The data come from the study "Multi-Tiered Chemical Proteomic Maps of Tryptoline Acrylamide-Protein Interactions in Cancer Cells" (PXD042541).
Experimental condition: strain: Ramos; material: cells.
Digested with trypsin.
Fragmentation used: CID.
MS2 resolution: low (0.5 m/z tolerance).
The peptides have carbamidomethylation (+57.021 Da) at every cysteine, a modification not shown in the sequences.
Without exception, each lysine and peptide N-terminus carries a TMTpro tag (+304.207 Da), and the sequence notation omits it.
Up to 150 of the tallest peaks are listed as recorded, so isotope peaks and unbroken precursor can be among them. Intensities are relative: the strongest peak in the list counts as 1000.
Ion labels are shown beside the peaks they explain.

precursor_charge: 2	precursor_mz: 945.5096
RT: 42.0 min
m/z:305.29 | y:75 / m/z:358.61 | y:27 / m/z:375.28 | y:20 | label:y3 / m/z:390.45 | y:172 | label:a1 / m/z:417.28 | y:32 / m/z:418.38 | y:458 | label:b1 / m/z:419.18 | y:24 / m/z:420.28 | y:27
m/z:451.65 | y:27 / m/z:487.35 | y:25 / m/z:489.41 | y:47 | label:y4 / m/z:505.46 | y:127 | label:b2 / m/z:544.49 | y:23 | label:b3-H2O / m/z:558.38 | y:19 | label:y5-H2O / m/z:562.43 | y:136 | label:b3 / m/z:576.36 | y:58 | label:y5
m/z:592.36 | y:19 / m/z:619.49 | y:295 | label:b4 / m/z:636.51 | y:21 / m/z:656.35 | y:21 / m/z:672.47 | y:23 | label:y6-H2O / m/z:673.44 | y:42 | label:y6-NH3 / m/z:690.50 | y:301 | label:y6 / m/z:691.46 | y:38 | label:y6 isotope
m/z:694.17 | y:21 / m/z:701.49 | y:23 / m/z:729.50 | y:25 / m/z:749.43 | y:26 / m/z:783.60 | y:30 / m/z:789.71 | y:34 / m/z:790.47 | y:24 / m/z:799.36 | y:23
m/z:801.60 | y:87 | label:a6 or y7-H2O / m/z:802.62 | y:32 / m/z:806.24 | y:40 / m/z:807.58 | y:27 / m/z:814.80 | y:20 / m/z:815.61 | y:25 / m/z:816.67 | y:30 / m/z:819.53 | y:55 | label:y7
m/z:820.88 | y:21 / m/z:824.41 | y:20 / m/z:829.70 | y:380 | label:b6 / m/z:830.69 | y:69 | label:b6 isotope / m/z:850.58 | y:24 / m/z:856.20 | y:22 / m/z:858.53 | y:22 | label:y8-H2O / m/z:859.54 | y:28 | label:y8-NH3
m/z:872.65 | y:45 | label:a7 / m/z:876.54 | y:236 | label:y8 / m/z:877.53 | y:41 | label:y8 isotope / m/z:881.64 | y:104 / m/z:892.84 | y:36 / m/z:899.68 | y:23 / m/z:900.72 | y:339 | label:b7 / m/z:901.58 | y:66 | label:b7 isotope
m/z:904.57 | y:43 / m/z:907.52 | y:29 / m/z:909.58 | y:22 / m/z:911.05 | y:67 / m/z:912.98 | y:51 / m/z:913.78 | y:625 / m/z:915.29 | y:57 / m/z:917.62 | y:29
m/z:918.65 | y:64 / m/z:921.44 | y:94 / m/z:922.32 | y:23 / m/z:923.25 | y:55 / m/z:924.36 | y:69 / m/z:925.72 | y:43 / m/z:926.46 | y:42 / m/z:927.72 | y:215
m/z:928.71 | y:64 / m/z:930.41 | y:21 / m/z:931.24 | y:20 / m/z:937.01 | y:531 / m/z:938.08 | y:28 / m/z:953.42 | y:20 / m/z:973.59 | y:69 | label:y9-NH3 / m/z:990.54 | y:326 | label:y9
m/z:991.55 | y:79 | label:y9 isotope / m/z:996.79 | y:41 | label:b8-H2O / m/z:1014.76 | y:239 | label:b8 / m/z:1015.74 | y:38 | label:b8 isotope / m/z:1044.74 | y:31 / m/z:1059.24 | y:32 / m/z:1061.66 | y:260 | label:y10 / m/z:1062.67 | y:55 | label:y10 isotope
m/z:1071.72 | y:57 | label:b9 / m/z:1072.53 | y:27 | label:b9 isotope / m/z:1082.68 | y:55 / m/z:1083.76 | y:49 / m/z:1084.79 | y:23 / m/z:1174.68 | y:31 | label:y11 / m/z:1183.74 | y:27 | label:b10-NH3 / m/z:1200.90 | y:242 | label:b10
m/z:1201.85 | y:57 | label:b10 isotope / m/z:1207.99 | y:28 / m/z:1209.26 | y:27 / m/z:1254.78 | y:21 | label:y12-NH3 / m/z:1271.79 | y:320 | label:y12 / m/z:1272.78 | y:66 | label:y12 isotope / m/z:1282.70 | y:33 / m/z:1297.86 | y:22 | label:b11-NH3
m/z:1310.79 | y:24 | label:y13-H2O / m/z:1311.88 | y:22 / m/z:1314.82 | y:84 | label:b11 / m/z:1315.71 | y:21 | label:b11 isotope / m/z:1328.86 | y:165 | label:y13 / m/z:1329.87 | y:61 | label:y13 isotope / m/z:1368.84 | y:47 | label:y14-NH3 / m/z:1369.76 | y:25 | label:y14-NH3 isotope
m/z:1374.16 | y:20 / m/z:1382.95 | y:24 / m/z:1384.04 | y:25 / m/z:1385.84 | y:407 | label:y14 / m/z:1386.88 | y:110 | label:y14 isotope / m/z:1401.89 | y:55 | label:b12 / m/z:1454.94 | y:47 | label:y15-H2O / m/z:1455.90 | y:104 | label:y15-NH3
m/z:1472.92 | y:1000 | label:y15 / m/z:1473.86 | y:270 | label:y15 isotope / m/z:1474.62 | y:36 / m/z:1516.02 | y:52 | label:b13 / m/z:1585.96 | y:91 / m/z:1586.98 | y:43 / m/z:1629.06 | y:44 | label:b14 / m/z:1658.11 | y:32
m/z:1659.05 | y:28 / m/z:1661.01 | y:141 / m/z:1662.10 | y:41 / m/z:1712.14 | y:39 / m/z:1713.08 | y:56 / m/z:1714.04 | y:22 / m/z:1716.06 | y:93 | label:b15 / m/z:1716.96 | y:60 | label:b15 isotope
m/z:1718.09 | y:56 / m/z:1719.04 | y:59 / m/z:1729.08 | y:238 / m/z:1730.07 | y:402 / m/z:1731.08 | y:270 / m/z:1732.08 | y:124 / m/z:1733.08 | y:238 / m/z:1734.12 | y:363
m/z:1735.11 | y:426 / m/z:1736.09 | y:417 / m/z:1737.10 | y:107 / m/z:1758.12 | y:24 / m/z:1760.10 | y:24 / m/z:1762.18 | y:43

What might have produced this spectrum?
LSGGPLANGENSNLSR [99%]